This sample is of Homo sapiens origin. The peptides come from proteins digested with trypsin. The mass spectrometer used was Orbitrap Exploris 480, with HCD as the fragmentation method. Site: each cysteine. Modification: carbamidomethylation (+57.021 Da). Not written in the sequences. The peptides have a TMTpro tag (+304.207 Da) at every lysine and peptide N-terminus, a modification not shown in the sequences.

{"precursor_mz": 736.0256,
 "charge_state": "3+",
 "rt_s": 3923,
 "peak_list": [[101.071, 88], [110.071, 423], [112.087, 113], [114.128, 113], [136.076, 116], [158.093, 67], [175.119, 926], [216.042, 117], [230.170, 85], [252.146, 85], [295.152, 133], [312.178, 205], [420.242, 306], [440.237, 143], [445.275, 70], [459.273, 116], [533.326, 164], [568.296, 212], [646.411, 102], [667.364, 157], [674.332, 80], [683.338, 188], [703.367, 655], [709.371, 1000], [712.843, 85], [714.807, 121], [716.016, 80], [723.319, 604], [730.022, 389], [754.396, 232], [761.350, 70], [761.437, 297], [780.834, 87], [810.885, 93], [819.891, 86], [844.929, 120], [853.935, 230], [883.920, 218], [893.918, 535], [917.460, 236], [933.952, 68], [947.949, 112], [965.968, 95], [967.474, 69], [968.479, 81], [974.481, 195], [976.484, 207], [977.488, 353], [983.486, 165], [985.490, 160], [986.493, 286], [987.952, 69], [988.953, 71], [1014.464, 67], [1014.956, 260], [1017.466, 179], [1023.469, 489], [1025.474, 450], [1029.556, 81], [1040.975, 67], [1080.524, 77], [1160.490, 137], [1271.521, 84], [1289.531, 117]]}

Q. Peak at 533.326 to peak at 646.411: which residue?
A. A gap of 113.085 fits leucine or isoleucine (L/I), residue mass 113.084.

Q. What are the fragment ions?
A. 175.12: y1, 312.18: y2, 440.24: y3, 568.30: y4, 667.36: y5, 754.40: y6, 917.46: y7, 1160.49: y8, 1289.53: y9, 723.32: y10(2+), 780.83: y11(2+), 893.92: y13(2+), 420.24: b1, 533.33: b2, 646.41: b3, 761.44: b4, 459.27: b5(2+), 819.89: b10(2+), 883.92: b11(2+), 947.95: b12(2+), 158.09: y1-17, 295.15: y2-17, 1271.52: y9-18, 714.81: y10-17(2+), 1029.56: b6-17, 761.35: b9-18(2+), 810.89: b10-18(2+), 703.37: precursor-98(3+), 730.02: precursor-18(3+), 101.07: immonium Q, 110.07: immonium H, 112.09: immonium R-17, 136.08: immonium Y, 216.04: immonium Y(ph)

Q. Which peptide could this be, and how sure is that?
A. DILDREY[+79.9663]YSVQQHR
Estimated confidence: 90%
Also possible: DILDREYY[+79.9663]SVQQHR (confidence 5%)

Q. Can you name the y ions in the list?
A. y1, y2, y3, y4, y5, y6, y7, y8, y9, y10, y11 and y13.

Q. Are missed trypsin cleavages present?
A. It contains 1, located after R5.